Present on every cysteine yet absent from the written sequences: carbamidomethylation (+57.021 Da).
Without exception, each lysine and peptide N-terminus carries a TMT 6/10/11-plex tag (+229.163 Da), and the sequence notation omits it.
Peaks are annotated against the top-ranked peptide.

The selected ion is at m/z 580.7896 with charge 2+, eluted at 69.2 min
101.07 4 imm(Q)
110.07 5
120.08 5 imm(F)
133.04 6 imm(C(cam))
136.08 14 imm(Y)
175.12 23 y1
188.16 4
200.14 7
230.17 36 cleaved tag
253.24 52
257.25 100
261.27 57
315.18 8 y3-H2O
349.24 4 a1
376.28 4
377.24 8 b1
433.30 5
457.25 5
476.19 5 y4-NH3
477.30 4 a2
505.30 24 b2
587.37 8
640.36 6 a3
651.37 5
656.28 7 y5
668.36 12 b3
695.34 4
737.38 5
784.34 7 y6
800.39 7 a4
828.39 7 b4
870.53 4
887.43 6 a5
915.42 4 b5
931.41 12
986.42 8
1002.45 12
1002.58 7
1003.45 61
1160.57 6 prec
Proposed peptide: FQYCSAR, 0.99
Modifications: only the fixed ones
Precursor mass error: -0.1 ppm
Explained intensity: 36%
Bond coverage: 6 of 6
Protein: UPAR/Ly6 domain-containing protein (MGAL_10B074742, A0A8B6CRP3)
Protein positions: 240-246
Organism: Mytilus galloprovincialis
Observed mass: 1159.565 Da

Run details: The sample was prepared from Mytilus galloprovincialis. Sample details: run type: fraction series; material: gills; mixed conditions: control, solvent control (acetone) and TDCPP 10 µg/L at 7 and 28 days; extract: high pH reversed-phase peptide fraction; fraction: fraction 5. Peptides were generated by digestion with trypsin. Acquisition was done on LTQ Orbitrap Elite.